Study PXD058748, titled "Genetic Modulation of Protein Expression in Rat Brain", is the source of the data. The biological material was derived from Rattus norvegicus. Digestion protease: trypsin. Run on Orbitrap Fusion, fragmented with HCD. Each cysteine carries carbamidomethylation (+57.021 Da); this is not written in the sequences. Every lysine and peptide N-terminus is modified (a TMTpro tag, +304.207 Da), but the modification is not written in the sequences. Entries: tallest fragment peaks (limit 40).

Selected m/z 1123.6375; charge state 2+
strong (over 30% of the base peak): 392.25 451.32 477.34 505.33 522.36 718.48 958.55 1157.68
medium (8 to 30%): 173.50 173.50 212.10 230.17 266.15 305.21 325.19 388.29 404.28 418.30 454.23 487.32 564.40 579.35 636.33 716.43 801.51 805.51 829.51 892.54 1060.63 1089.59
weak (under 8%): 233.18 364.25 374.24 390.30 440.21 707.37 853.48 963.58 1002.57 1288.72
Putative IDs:
#1 SIPNLEMPPASSPVAK	99%
Molecular formula: C88[13C]14H170N20[15N]4O29S
Monoisotopic mass: 2245.2637 Da
Share of listed intensity explained: 82%
Cleavages seen: 13 of 15
Protein: Similar to KIAA1217 (Predicted), isoform CRA_b (RGD1563437_predicted, A6JMB2)
Measured neutral mass: 2245.260 Da
Residues the ladder does not order: P3-N4, P13-V14
Explained peaks:
- b2, 505.33
- b1, 392.25
- y9, 1157.68
- y4, 718.48
- y1, 451.32
- b6, 958.55
- a2, 477.34
- y2, 522.36
- intact tag, 305.21
- b7, 1089.59
- y9++, 579.35
- b4, 716.43
- b2-H2O, 487.32
- internal PNLE, 454.23
- a5, 801.51
- b5, 829.51
- y5, 805.51
- internal IPN, 325.19
- y6, 892.54
- y8, 1060.63
- internal PN, 212.10
- internal PPA, 266.15
- y10, 1288.72
- internal PPASS, 440.21
- a1, 364.25
- y7, 963.58